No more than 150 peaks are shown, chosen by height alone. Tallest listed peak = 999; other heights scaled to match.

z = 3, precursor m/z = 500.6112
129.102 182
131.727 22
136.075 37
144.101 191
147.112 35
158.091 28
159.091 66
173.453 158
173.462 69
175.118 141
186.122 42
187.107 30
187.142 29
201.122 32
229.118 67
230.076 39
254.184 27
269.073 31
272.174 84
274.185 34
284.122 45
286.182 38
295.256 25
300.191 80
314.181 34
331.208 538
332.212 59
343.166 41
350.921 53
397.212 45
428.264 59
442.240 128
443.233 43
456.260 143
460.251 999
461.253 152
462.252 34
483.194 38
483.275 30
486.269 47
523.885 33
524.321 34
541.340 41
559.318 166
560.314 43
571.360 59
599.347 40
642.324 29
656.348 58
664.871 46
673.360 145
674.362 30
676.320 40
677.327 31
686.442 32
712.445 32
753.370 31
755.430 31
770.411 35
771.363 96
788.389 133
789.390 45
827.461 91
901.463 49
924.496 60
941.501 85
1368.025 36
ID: LK(+58.01)WILDNVEGVR
Est. probability: 65%
Observed mass: 1498.812 Da
Peak labels: y4 (460.251) | y3 (331.208) | y5 (559.318) | y4 M+1 (461.253) | y6 (673.360) | y1 (175.118) | y7 (788.389) | y4-H2O (442.240) | y7-NH3 (771.363) | b6 (827.461) | b7 (941.501) | b2 (300.191) | LD internal (229.118) | W immonium (159.091) | a4 (571.360) | y3 M+1 (332.212) | y8 (901.463) | b3 (486.269) | y7 M+1 (789.390) | b4 (599.347) | DN internal (230.076) | y4 M+2 (462.252) | y2 (274.185) | y3-NH3 (314.181) | b5 (712.445) | LD-CO internal (201.122) | y6 M+1 (674.362) | y1-NH3 (158.091)

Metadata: The sample: material: cell lysate; treatment: vehicle (DMSO); time: 4 h. Protease used: trypsin. Source instrument: Orbitrap Fusion.